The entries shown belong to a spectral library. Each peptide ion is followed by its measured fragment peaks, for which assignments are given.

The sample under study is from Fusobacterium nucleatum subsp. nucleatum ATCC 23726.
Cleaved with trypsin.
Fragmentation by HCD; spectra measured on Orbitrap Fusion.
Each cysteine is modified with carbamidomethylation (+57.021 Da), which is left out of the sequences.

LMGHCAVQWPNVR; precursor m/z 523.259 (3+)
- 132.081; 4.5
- 136.076; 5.7
- 143.118; 13.5 internal-AV-CO
- 147.113; 10.7
- 159.077; 3.6
- 159.092; 55.5 immonium W
- 167.093; 5.3 internal-GH-CO
- 169.134; 12.0
- 170.060; 3.7
- 171.113; 5.3 internal-AV
- 173.457; 5.3
- 175.119; 14.5 y1
- 185.165; 4.1
- 195.088; 7.1 internal-GH
- 199.108; 5.2
- 212.103; 11.4 internal-PN
- 217.137; 10.2 a2
- 223.156; 5.4
- 227.103; 8.0
- 231.098; 4.3
- 243.146; 11.6 y4 2+
- 251.151; 12.9
- 260.197; 6.4
- 274.188; 6.2 y2
- 294.182; 10.5
- 311.172; 5.1 internal-PNV
- 321.647; 7.1
- 326.128; 5.2 internal-MGH
- 347.183; 5.0
- 355.119; 5.6 internal-GHC
- 365.194; 5.3
- 371.181; 8.1
- 371.205; 5.1 y3-NH3
- 388.231; 8.1 y3
- 391.238; 5.2
- 411.218; 4.9 a4
- 419.204; 6.4
- 426.156; 6.3 internal-GHCA
- 436.231; 18.4
- 437.215; 5.5
- 439.213; 5.8 b4
- 468.257; 14.2 y4-NH3
- 485.284; 100.0 y4
- 525.224; 5.1
- 549.315; 7.0
- 550.301; 9.8
- 557.196; 8.3
- 599.244; 6.6 b5
- 642.286; 5.5 a6
- 654.338; 3.7 y5-NH3
- 656.265; 7.4
- 670.281; 16.1 b6
- 671.363; 32.2 y5
- 691.383; 3.5
- 715.453; 5.0
- 741.352; 4.6 a7
- 769.349; 15.8 b7
- 782.395; 10.3 y6-NH3
- 792.430; 7.4
- 799.421; 15.0 y6
- 873.521; 3.8
- 897.406; 6.8 b8
- 969.524; 3.5 y8
- 1129.554; 4.8 y9
Confidence: high, 99%